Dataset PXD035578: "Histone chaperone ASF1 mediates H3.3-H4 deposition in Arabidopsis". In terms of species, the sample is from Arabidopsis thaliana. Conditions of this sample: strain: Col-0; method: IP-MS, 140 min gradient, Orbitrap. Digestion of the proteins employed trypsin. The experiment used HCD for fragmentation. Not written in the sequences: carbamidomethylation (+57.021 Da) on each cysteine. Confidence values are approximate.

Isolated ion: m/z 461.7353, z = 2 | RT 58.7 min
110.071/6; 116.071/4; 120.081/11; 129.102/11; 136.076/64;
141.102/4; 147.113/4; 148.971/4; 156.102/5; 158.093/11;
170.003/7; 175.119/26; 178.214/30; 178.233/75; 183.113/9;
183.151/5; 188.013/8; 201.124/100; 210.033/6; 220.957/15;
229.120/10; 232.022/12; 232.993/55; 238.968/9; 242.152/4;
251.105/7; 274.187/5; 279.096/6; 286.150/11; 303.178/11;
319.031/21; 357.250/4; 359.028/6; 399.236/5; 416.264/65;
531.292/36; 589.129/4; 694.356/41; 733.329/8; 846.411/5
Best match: DLYDLGAR, probability 0.99
Precursor error: +0.5 ppm
Order taken from the database: D1-L2, G6-A7
Peak assignments:
mz,ion
201.124,a2
416.264,y4
136.076,immonium Y
694.356,y6
531.292,y5
175.119,y1
303.178,y3
286.150,y3-NH3
158.093,y1-NH3
229.120,b2
251.105,YD-CO internal
279.096,YD internal
399.236,y4-NH3
242.152,LGA internal